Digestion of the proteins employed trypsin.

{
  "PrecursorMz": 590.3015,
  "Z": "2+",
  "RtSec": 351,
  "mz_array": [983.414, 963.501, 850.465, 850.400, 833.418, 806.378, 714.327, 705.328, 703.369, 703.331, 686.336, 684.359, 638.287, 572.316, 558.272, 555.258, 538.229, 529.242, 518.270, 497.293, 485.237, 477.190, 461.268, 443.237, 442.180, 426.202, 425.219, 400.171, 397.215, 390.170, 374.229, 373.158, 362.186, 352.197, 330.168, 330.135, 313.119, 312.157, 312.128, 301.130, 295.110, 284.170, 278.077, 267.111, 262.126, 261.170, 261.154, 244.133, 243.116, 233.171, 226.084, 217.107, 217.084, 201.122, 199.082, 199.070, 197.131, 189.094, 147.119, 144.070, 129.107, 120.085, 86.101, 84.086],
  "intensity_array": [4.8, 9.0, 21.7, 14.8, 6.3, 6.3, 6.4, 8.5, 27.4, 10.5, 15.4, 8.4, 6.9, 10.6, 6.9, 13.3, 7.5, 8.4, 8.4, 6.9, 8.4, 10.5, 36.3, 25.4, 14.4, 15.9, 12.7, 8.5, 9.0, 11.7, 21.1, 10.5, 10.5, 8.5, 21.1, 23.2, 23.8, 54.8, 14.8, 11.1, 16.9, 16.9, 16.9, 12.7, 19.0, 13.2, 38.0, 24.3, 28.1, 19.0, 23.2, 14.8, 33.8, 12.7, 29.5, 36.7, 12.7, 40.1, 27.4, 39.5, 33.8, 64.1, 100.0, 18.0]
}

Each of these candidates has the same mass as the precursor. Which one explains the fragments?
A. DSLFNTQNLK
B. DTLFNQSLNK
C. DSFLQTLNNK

B, which is DTLFNQSLNK. The b and y ion matches total 3 for A, 11 for B and 2 for C.

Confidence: 0.99
Identified fragments:
- y1, 147.119
- a2, 189.094
- b2-H2O, 199.070
- b2, 217.084
- y2-NH3, 244.133
- y2, 261.154
- b3-H2O, 312.157
- b3, 330.168
- y6^2, 352.197
- y3, 374.229
- y4, 461.268
- y5-NH3, 572.316
- y6-NH3, 686.336
- y6, 703.369
- b7, 806.378
- y7-NH3, 833.418
- y7, 850.465
- y8, 963.501